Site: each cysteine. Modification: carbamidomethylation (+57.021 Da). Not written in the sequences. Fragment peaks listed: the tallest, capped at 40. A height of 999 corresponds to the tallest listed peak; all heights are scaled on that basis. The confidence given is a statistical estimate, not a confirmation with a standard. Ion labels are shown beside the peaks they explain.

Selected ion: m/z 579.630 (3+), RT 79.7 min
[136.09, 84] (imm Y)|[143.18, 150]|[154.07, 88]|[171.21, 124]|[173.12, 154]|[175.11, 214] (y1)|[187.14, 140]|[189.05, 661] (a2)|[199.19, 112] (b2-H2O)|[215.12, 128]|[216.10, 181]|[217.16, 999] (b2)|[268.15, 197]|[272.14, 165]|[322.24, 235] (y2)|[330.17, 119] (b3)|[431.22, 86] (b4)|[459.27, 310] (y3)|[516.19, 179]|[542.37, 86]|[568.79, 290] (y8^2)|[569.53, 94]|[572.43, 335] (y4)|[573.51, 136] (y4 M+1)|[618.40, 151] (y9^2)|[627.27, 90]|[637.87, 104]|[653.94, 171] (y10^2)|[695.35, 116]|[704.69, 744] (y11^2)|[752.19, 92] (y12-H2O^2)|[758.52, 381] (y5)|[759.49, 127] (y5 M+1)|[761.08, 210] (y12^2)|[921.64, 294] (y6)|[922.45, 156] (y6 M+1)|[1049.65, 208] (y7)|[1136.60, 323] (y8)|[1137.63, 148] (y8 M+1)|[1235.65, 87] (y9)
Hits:
1. SELTAVSQYWLHFR [99%]
Modifications: none; Formula: C81H117N21O22; Monoisotopic mass: 1735.8682 Da; From protein: Bacterioferritin (bfr, A0A1S1P7U4); Residues: 17-30; Observed mass: 1735.868 Da; Stretches of unproven order: S1-E2

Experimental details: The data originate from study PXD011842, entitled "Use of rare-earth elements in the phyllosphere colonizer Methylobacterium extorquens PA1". Taxonomy: Methylorubrum extorquens PA1. Experimental condition: strain: PA1; material: bacterial cells. The protease here was trypsin. MS/MS on Orbitrap Fusion, fragmentation by HCD. Fragments were measured at unit resolution, so match them within 0.5 m/z.